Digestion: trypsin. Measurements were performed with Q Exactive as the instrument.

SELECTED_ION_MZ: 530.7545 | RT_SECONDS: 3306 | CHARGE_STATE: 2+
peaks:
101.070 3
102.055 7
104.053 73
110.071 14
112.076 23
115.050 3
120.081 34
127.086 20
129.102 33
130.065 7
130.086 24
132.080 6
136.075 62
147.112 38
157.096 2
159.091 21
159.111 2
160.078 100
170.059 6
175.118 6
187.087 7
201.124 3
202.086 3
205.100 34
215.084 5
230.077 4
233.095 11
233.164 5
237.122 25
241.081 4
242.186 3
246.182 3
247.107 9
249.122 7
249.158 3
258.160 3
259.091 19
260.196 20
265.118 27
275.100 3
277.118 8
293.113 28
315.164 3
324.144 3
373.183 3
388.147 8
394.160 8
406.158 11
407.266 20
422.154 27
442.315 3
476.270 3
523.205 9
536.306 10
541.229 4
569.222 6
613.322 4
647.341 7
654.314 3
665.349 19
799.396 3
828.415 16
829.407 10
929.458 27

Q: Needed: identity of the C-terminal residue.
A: Lysine, written K.

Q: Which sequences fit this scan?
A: MTYEEFLK
Conf.: secure
Lower-ranked matches: none

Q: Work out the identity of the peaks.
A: 102.055 -> immonium E; 104.053 -> immonium M; 120.081 -> immonium F; 129.102 -> y1-H2O; 130.086 -> y1-NH3; 136.075 -> immonium Y; 147.112 -> y1; 205.100 -> a2; 215.084 -> b2-H2O; 233.095 -> b2; 237.122 -> int TY-CO; 241.081 -> int EE-H2O; 242.186 -> y2-H2O; 247.107 -> int TY-H2O; 249.122 -> int EF-CO; 259.091 -> int EE; 260.196 -> y2; 265.118 -> int TY; 275.100 -> int YE-H2O; 277.118 -> int EF; 293.113 -> int YE; 388.147 -> int EEF-H2O; 394.160 -> int TYE; 406.158 -> int EEF; 407.266 -> y3; 422.154 -> int YEE; 523.205 -> int TYEE; 536.306 -> y4; 569.222 -> int YEEF; 647.341 -> y5-H2O; 665.349 -> y5; 828.415 -> y6; 929.458 -> y7

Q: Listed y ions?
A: y1, y2, y3, y4, y5, y6 and y7.

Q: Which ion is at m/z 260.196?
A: The signal at m/z 260.196 is annotated y2: the last 2 residues (LK), charge 1+.